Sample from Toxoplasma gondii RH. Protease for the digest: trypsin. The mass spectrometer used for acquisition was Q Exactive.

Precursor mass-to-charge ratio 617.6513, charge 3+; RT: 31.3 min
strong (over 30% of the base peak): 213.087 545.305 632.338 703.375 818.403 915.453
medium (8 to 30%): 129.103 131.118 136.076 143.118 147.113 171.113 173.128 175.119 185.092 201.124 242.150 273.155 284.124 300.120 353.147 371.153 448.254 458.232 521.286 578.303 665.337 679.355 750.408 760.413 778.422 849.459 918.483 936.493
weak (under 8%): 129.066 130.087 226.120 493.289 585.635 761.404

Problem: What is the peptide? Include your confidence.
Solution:
- VAGGVHGSLASPDASPTATR	99%

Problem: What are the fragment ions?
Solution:
175.12 y1
448.25 y4
545.31 y5
273.16 y5^2
632.34 y6
703.38 y7
818.40 y8
915.45 y9
458.23 y9^2
171.11 b2
521.29 b6
578.30 b7
665.34 b8
778.42 b9
849.46 b10
936.49 b11
760.41 b9-H2O
918.48 b11-H2O
143.12 a2
493.29 a6
129.07 int AG
173.13 int SL-CO
185.09 int SP
201.12 int SL
213.09 int PD
284.12 int PDA
300.12 int SPD

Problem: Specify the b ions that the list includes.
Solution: b2, b6, b7, b8, b9, b10 and b11.